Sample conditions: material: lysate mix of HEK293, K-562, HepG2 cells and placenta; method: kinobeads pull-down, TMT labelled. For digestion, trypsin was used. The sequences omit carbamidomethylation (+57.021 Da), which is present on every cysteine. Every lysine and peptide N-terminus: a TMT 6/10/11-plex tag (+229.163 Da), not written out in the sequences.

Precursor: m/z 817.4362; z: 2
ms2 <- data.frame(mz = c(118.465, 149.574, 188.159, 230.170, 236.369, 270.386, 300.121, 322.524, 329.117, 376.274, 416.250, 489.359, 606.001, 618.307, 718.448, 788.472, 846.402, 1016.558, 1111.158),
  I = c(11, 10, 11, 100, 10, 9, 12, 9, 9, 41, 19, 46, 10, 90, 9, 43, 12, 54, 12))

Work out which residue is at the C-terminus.
The residue is lysine (K).

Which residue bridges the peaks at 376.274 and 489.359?
They sit 113.085 apart, and that matches leucine or isoleucine (L/I) (residue mass 113.084).

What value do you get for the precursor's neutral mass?
1632.858 Da, where the mass equals 2 times (m/z − 1.00728).

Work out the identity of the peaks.
376.27 is y1 | 489.36 is y2 | 788.47 is y5 | 1016.56 is y7 | 416.25 is b1 | 618.31 is b3 | 846.40 is b5 | 300.12 is internal SDP | 230.17 is whole tag

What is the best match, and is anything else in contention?
WSDPMPSDLK
Certainty: very high

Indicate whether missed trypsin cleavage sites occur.
It has none.

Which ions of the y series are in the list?
y1, y2, y5 and y7.

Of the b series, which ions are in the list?
b1, b3 and b5.